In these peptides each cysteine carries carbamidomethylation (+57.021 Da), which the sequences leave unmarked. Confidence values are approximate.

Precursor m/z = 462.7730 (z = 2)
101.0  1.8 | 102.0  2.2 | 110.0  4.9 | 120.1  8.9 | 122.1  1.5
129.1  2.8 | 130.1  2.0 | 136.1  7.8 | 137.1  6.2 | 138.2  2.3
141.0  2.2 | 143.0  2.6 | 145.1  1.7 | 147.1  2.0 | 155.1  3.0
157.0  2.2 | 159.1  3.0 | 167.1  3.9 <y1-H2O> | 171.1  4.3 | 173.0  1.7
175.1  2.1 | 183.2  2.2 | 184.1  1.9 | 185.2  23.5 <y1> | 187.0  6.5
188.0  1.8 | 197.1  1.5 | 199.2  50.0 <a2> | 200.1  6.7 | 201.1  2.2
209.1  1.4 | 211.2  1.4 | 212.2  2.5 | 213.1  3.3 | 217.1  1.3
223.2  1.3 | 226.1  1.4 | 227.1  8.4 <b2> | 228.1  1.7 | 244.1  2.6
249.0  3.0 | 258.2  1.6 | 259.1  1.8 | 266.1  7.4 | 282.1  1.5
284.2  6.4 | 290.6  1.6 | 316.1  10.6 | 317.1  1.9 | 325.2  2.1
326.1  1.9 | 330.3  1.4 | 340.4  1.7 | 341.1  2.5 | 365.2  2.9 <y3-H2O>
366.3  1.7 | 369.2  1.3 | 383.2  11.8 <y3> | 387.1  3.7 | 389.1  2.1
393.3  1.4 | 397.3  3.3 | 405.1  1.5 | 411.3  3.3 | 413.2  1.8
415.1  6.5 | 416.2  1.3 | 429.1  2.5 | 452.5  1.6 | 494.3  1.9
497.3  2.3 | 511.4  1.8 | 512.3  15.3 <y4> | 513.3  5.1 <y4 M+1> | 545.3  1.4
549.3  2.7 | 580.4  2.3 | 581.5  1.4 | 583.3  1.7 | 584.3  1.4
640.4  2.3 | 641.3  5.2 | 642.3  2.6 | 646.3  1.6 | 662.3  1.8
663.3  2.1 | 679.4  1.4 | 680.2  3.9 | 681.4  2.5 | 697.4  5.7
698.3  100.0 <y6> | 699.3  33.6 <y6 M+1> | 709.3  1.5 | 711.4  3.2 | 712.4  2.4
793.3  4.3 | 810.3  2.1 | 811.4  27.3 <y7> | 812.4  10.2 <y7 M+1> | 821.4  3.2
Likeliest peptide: LLGEEVVR(+10.01) (prob. 99%)
Mods: a heavy SILAC label on R8
Precursor mass error: -0.1 ppm
Matched intensity: 54%
Bond coverage: 5 of 7
Protein match: Telomere length regulation protein TEL2 homolog (TELO2, Q9Y4R8)
Position in protein: 187-194
Protein's organism: Homo sapiens
Precursor neutral mass: 923.531 Da
Residues whose order the peaks leave open: G3-E4

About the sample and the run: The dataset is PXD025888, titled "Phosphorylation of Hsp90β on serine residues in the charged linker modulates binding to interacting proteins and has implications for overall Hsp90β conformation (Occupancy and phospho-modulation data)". The sample derives from Homo sapiens. Source instrument: Orbitrap Fusion. Fragments were measured at unit resolution, so match them within 0.5 m/z.